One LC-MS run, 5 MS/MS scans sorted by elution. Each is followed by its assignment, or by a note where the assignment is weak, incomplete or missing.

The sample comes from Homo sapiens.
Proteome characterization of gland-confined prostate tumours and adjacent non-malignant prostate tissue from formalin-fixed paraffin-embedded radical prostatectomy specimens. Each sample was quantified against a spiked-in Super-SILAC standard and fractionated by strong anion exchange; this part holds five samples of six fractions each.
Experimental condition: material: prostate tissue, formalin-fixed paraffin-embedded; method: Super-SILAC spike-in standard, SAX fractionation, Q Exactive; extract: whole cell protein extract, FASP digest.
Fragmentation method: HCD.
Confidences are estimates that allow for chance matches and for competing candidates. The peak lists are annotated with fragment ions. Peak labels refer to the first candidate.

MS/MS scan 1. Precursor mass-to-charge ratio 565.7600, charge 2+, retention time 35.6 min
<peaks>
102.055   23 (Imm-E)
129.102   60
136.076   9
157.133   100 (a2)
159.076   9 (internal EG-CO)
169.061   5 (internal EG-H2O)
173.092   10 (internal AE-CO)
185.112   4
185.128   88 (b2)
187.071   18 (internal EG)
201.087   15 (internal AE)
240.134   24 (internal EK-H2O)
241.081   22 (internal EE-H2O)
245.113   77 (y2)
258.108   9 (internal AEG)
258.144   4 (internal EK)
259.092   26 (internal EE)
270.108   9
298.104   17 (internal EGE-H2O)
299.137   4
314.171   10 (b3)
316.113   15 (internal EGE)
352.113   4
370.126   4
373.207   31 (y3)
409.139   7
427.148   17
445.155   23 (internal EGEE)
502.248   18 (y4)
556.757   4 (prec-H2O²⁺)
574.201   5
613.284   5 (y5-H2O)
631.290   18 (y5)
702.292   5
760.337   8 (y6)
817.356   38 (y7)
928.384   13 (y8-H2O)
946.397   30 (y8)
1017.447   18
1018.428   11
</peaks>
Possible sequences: {"LAEGEEEKPE": "probable"}
Protein's organism: Homo sapiens

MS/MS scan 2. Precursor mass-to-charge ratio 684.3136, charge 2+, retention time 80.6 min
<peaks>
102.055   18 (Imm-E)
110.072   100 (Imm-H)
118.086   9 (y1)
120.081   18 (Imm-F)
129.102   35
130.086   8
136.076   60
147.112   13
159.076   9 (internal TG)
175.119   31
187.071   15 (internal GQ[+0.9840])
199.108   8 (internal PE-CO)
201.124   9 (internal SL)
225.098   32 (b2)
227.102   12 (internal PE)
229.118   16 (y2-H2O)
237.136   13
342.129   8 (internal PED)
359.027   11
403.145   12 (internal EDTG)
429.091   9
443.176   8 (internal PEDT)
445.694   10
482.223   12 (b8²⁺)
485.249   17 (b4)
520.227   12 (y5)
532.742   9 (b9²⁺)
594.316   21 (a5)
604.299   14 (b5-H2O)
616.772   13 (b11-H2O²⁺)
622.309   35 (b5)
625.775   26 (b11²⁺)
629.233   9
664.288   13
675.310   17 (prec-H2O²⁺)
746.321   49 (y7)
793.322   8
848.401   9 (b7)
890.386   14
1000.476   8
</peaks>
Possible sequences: {"HSLFHPEDTGQ[+0.9840]V": "confident"}
Protein's organism: Homo sapiens

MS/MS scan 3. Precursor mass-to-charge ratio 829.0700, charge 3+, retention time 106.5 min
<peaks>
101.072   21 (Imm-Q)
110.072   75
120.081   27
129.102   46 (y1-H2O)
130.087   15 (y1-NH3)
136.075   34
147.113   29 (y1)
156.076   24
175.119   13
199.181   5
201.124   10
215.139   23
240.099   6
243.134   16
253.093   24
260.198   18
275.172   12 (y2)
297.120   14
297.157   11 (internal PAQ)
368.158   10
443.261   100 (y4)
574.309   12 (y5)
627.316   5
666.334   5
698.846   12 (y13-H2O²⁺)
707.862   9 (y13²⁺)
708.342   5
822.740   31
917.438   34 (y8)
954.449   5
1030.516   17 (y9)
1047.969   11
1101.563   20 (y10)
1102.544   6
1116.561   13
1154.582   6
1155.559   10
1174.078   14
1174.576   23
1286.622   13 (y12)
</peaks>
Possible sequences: {"[+42.0106]-IEMEQRLEQGQAIDDLMPAQK": "probable"}
Protein's organism: Homo sapiens

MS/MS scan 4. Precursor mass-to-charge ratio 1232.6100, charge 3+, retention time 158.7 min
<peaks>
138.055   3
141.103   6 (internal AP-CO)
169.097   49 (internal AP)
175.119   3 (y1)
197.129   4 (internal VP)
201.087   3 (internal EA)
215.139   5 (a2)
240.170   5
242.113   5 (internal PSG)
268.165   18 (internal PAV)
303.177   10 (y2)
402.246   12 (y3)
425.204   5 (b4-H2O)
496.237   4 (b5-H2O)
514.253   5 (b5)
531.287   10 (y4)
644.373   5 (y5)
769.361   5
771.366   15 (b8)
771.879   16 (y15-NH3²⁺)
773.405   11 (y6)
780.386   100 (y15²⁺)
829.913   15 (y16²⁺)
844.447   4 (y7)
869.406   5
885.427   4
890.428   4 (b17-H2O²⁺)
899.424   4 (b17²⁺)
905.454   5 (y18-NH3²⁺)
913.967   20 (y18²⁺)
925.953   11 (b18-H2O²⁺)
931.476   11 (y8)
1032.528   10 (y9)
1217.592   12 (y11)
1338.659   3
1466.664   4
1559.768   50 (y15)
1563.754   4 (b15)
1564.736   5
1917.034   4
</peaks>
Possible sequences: {"EIEAAGEALQSVHEVFSAPAVPSGTGQTSAELEVQR with an M+1 precursor": "probable"}

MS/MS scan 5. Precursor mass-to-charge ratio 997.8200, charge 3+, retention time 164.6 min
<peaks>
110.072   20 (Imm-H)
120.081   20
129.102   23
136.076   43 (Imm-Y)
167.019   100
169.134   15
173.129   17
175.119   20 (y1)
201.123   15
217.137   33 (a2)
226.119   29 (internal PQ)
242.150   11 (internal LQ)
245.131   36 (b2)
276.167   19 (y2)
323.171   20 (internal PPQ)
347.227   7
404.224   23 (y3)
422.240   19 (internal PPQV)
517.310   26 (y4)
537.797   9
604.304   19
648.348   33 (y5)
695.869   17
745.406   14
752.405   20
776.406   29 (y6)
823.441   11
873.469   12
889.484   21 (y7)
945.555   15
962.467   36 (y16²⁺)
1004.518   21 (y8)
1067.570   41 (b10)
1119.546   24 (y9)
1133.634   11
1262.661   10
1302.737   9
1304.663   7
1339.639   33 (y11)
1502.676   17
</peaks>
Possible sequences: {"IMAPGLLHAYPPQVYGYDDLQMLQTR with an M+1 precursor": "likely", "IMAPGLLHAYPPQ[+0.9840]VYGYDDLQMLQTR": "unlikely"}
The extra dalton could be deamidation or an isotope peak.
Protein's organism: Homo sapiens